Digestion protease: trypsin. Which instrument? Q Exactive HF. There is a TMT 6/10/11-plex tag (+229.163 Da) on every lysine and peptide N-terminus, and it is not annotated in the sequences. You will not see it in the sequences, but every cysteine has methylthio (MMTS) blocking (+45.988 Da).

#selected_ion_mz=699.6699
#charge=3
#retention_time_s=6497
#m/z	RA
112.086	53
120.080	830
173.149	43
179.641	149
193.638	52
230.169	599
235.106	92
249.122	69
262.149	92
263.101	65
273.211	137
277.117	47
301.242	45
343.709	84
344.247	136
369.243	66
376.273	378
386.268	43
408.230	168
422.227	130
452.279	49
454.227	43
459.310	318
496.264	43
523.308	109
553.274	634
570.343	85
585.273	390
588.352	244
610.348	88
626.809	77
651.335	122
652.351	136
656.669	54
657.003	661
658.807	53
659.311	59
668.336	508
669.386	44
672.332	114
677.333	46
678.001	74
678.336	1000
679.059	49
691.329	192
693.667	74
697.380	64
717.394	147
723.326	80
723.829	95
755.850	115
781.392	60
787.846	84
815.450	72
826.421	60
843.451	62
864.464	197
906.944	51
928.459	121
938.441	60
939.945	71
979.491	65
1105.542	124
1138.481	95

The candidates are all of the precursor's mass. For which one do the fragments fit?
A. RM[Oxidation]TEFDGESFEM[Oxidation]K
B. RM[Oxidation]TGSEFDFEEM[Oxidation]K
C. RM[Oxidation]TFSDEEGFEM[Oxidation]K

RM[Oxidation]TGSEFDFEEM[Oxidation]K, option B.

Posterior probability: 99%
Fragment annotation: y1 376.273, y2 523.308, y3 652.351, y4 781.392, y5 928.459, b1 386.268, b1²⁺ 193.638, b6²⁺ 454.227, b8²⁺ 585.273, b9²⁺ 658.807, b10²⁺ 723.326, b11²⁺ 787.846, y2-CH4SO 459.310, y3-CH4SO 588.352, y4-CH4SO 717.394, y5-CH4SO 864.464, y6-CH4SO 979.491, b6-CH4SO 843.451, b8-CH4SO 1105.542, parent-CH4SO³⁺ 678.336, parent-H2O³⁺ 693.667, imm(R-NH3) 112.086, imm(F) 120.080, tag ion 230.169, b9²⁺ 13C 659.311, b10²⁺ 13C 723.829